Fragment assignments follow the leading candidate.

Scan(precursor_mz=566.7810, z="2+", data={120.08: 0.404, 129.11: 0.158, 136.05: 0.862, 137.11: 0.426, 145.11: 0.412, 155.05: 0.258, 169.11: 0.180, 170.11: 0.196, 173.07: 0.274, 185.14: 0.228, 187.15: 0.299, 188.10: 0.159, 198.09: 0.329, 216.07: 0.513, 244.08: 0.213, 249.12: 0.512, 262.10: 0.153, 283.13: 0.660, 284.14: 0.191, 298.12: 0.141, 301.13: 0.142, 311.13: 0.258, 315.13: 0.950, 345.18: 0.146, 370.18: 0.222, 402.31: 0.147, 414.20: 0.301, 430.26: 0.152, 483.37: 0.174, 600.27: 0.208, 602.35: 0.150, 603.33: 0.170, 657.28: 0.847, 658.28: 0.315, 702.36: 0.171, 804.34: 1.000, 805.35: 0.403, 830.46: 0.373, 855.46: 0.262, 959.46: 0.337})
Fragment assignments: 155.05 y1 +K(+8) | 315.13 y2 +C(cam) | 414.20 y3 +V | 600.27 y5 +GE | 657.28 y6 +G | 804.34 y7 +F | 216.07 b3 +GGT | 298.12 y2-NH3 | 198.09 b3-H2O | 311.13 b4-H2O | 301.13 a4 | 120.08 imm F | 658.28 y6 iso1 | 805.35 y7 iso1
Putative peptide: GGTLFGGEVC(cam)K(+8) - very high, 99%
Calculated mass: 1131.5474 Da
Error: +0.0 ppm
Matched intensity: 46%
Bonds covered: 7 of 10
Protein: Lamina-associated polypeptide 2, isoform alpha (TMPO, P42166)
Species: Homo sapiens
Order not shown by the fragments: G1-T3, G7-E8

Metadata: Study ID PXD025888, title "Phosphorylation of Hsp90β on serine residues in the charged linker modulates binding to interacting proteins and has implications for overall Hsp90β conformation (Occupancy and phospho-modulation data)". Organism of origin: Homo sapiens. Mass spectrometer: Orbitrap Fusion. Fragment tolerance: 0.5 m/z.